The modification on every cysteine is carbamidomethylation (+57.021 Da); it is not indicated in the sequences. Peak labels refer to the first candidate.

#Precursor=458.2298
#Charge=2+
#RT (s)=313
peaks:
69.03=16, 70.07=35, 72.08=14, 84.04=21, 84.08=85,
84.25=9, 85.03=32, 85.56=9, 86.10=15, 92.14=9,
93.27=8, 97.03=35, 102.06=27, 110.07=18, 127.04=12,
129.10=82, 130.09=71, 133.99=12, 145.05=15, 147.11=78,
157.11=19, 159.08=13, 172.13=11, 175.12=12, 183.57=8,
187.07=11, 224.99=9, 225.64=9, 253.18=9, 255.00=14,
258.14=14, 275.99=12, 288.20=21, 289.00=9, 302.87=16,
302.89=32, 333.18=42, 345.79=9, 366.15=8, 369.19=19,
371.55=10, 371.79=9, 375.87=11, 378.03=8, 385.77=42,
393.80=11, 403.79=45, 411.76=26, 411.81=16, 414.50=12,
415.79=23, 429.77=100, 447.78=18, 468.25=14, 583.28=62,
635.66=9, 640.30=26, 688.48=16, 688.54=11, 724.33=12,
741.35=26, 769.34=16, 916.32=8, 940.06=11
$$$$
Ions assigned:
| m/z | ion |
|---|---|
| 147.11 | y1 |
| 333.18 | y3 |
| 369.19 | b3 |
| 468.25 | b4 |
| 583.28 | b5 |
| 640.30 | b6 |
| 769.34 | b7 |
| 129.10 | y1-H2O |
| 130.09 | y1-NH3 |
| 258.14 | y2-H2O |
| 741.35 | a7 |
| 70.07 | P immonium |
| 72.08 | V immonium |
| 84.04 | E-H2O immonium |
| 84.08 | K-NH3 immonium |
| 102.06 | E immonium |
Suggested sequence: RPDVDGEK (98%)
Mods: none | Molecular formula: C37H62N12O15 | Calculated mass: 914.4458 Da | Error: -0.8 ppm | Share of listed intensity explained: 44% | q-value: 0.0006 | Protein: Small ribosomal subunit protein bS1m (Mrps28, Q9CY16) | Taxon: Mus musculus

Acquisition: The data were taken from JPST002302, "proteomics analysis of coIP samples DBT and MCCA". Source species: Mus musculus. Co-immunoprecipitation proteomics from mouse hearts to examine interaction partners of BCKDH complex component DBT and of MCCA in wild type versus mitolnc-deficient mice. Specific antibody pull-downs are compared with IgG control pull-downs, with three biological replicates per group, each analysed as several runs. Conditions of this sample: genotype: wild type; treatment: IgG control pull-down. Digestion of the proteins employed trypsin. Tandem mass spectra were obtained on Q Exactive by means of HCD fragmentation.